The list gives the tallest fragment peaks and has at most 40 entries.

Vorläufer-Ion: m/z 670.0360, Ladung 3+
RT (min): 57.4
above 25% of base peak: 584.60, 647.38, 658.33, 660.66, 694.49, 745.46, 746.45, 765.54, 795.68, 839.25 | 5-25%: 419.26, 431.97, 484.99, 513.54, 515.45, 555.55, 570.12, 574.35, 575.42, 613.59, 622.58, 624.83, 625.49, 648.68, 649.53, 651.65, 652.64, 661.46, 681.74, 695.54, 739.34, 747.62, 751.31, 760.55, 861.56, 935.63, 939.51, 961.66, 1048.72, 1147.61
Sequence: VPSPTLVAPVGETLDISGQK, 90%
Molecular formula: C89H150N22O30; Precursor error: -1.3 ppm; Backbone bonds with an ion: 8 of 19; Precursor neutral mass: 2007.086 Da; Order taken from the database: V1-V7, P9-V10, G11-E12, D15-I16, G18-K20
Annotation: y4 at 419.26; y10-18(2+) or y5-17 at 515.45; y12-18(2+) at 613.59; y12(2+) at 622.58; b13(2+) at 624.83; y6 at 647.38; y13(2+) at 658.33; b14(2+) at 681.74; b7 at 694.49; b7 isotope at 695.54; y7 at 760.55; b8 at 765.54; b16(2+) at 795.68; b17(2+) at 839.25; y8 at 861.56; b10 at 961.66; b12 at 1147.61

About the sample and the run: Experimental condition: run type: fraction series; organism: Methanosaeta and Candidatus Velamenicoccus archaeovorus (enrichment culture); material: cells; medium: methanogenic medium with limonene as carbon source; extract: 10 000 S pellet (10kS cells); fraction: gel slice 10. The protease here was trypsin. Instrument used: LTQ Orbitrap Velos. Fragmentation used: CID. MS2 resolution: low (0.5 m/z tolerance).